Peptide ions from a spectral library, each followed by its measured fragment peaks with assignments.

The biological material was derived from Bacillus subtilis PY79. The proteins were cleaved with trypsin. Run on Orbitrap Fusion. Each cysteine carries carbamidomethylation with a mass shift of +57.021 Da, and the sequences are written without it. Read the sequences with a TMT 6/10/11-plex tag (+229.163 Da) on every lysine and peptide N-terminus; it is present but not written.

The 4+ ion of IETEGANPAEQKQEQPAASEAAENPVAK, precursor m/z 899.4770
m/z:169.097, abundance:11, assignment:int PA; m/z:169.133, abundance:11; m/z:178.233, abundance:9; m/z:230.170, abundance:40, assignment:tag ion; m/z:240.134, abundance:10, assignment:int PAA;
m/z:259.266, abundance:76; m/z:343.255, abundance:7, assignment:b1; m/z:376.276, abundance:31, assignment:y1; m/z:447.313, abundance:53, assignment:y2; m/z:472.298, abundance:9, assignment:b2;
m/z:546.382, abundance:20, assignment:y3; m/z:643.435, abundance:91, assignment:y4; m/z:702.388, abundance:14, assignment:b4; m/z:723.424, abundance:10; m/z:743.427, abundance:10, assignment:int EQKQ;
m/z:757.478, abundance:16, assignment:y5; m/z:759.410, abundance:20, assignment:b5; m/z:772.435, abundance:12; m/z:789.462, abundance:11; m/z:830.447, abundance:25, assignment:b6;
m/z:857.486, abundance:8; m/z:872.495, abundance:14; m/z:944.490, abundance:56, assignment:b7; m/z:1057.557, abundance:9; m/z:1112.585, abundance:6, assignment:b9;
m/z:1140.604, abundance:10, assignment:b17^2; m/z:1168.616, abundance:9; m/z:1698.947, abundance:6, assignment:a12; m/z:1726.942, abundance:20, assignment:b12; m/z:1854.992, abundance:24, assignment:b13;
m/z:1956.044, abundance:13, assignment:a14; m/z:1967.023, abundance:7, assignment:b14-17; m/z:1984.041, abundance:52, assignment:b14; m/z:2001.062, abundance:24; m/z:2084.104, abundance:37, assignment:a15;
m/z:2095.076, abundance:11, assignment:b15-17; m/z:2112.100, abundance:100, assignment:b15; m/z:2280.193, abundance:7, assignment:b17; m/z:2351.224, abundance:6, assignment:b18; m/z:2568.300, abundance:7
Probability: 0.99